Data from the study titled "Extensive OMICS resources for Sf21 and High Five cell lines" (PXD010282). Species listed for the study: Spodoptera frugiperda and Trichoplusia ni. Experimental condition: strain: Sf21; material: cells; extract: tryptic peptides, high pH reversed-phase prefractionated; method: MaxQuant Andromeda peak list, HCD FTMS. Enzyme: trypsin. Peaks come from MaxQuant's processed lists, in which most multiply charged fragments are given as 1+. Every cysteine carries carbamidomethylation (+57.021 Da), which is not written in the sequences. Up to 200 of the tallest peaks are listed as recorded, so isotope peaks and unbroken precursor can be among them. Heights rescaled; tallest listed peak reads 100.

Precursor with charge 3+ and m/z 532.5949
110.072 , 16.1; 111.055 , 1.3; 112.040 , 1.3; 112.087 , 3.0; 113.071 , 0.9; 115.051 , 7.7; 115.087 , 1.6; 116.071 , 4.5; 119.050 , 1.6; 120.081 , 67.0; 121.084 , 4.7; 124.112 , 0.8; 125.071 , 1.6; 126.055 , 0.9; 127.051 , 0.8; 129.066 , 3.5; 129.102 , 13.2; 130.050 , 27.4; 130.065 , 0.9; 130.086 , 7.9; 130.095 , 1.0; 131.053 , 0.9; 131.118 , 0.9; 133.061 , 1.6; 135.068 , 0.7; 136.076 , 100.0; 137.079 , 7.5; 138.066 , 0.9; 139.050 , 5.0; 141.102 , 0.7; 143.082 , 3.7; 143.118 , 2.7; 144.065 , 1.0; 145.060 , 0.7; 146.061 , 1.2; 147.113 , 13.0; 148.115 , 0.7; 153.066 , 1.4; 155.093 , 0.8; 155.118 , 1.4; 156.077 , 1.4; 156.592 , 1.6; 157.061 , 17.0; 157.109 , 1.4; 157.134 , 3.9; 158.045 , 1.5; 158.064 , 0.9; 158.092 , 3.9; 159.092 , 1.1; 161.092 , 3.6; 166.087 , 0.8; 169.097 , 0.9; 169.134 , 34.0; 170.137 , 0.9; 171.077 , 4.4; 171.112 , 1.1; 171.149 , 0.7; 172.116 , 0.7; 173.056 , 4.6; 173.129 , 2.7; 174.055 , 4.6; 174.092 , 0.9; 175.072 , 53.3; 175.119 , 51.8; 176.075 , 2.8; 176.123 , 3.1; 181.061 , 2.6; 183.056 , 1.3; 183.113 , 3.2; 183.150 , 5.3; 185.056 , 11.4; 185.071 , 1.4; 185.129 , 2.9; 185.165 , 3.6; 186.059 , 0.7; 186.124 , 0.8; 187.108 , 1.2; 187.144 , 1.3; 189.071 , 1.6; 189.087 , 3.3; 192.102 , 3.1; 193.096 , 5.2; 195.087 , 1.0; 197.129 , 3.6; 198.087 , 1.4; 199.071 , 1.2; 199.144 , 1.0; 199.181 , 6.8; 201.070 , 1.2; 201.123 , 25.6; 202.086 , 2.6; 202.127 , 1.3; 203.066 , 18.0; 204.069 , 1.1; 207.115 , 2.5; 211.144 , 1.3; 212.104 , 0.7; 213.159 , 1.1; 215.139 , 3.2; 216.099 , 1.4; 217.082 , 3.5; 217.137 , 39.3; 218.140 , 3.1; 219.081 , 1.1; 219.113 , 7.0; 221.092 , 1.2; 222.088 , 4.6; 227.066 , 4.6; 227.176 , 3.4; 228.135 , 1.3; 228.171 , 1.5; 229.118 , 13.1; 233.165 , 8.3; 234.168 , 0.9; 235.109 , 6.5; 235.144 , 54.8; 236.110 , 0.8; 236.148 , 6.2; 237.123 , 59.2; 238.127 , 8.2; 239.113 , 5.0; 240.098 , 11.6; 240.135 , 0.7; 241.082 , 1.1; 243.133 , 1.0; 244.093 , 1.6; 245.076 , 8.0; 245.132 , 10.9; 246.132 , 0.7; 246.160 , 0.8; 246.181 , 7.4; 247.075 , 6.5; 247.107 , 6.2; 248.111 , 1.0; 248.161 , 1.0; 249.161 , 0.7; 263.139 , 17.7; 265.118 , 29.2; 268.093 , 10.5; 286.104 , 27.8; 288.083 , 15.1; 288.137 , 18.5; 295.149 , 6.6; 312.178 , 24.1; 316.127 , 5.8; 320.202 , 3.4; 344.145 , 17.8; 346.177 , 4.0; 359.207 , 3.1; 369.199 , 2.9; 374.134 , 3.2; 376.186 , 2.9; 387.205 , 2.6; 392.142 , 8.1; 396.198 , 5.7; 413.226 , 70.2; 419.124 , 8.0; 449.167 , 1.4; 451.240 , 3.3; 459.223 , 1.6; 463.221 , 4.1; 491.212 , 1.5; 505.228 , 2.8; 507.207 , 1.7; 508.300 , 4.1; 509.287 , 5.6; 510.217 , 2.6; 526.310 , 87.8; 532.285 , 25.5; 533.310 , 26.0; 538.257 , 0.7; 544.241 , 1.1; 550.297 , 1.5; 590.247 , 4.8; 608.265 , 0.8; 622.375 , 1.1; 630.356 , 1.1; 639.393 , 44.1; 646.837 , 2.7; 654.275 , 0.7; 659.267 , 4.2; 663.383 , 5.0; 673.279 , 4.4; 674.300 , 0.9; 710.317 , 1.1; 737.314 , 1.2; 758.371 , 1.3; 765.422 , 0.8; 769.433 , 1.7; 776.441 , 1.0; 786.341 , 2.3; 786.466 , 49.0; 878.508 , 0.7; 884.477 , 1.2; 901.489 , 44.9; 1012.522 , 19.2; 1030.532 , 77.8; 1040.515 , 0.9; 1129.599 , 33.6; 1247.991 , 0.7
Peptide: DSTYVEDFLLTHR
ID confidence: 0.99
Modified residues: none; Bonds covered: 11 of 12; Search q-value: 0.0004; Neutral mass: 1594.763 Da; Order taken from the database: D1-S2
Peak labels: 110.072 = imm(H), 112.087 = imm(R-NH3), 120.081 = imm(F), 121.084 = imm(F) M+1, 136.076 = imm(Y), 137.079 = imm(Y) M+1, 156.592 = y2++, 157.109 = y1-H2O, 158.092 = y1-NH3, 161.092 = int(ST-CO), 171.077 = int(ST-H2O), 175.072 = a2, 175.119 = y1, 176.075 = a2 M+1, 176.123 = y1 M+1, 185.056 = b2-H2O, 187.144 = int(LT-CO), 189.087 = int(ST), 197.129 = int(LT-H2O), 199.181 = int(LL-CO), 201.123 = int(VE-CO), 202.127 = int(VE-CO) M+1, 203.066 = b2, 204.069 = b2 M+1, 207.115 = y3++, 215.139 = int(LT), 217.082 = int(ED-CO), 227.066 = int(ED-H2O), 227.176 = int(LL), 229.118 = int(VE), 235.144 = int(YV-CO), 236.148 = int(YV-CO) M+1, 237.123 = int(TY-CO), 238.127 = int(TY-CO) M+1, 239.113 = int(TH), 245.076 = int(ED), 247.107 = int(TY-H2O), 248.111 = int(TY-H2O) M+1, 263.139 = int(YV), 265.118 = int(TY), 286.104 = b3-H2O, 295.149 = y2-NH3, 312.178 = y2, 320.202 = y5++, 344.145 = int(VED), 374.134 = int(EDF-H2O), 376.186 = int(DFL), 392.142 = int(EDF), 396.198 = y3-NH3, 413.226 = y3, 449.167 = b4-H2O, 491.212 = int(VEDF), 505.228 = int(EDFL), 507.207 = int(YVED), 508.300 = y4-H2O, 509.287 = y4-NH3, 526.310 = y4, 639.393 = y5, 646.837 = y10++, 769.433 = y6-NH3, 786.466 = y6, 901.489 = y7, 1012.522 = y8-H2O, 1030.532 = y8, 1129.599 = y9